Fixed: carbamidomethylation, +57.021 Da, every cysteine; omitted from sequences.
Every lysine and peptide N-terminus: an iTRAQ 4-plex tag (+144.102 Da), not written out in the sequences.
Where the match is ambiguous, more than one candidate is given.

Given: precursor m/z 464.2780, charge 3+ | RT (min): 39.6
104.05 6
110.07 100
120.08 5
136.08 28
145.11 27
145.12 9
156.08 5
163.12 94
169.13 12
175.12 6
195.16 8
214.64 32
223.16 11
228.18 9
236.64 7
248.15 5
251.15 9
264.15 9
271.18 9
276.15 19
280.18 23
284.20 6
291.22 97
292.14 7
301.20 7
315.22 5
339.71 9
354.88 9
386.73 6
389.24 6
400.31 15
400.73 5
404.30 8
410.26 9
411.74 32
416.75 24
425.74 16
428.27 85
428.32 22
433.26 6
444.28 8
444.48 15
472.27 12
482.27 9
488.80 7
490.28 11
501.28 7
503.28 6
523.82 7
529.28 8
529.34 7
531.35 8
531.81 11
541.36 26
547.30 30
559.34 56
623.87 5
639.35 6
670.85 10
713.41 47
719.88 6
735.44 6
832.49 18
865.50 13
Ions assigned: 291.22 is y1, 214.64 is y2(2+), 541.36 is y3, 271.18 is y3(2+), 339.71 is y4(2+), 735.44 is y5, 832.49 is y6, 416.75 is y6(2+), 315.22 is b2, 559.34 is b4, 713.41 is b6, 425.74 is b7(2+), 410.26 is y2-18, 400.31 is a3, 531.35 is a4, 223.16 is int HI-28, 251.15 is int HI, 292.14 is int PGH, 104.05 is M immonium, 110.07 is H immonium, 145.11 is intact tag
ID: IGIMPGHIHK
Confidence in the match: firm, 99%
Other candidates: none found
Mods: only the fixed ones
Molecular formula: C58[13C]6H107N17[15N]2O13S
Error: -2.6 ppm
Neutral mass: 1389.812 Da
Residues whose order the peaks leave open: I1-G2, I3-M4

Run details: Species of origin: Homo sapiens. Recorded for this sample: strain: HCT116; material: cells; health: colorectal cancer; itraq mix: metastatic clone (116, 117) vs non-metastatic parent clone (114, 115). Enzyme: trypsin. The instrument was LTQ Orbitrap Velos.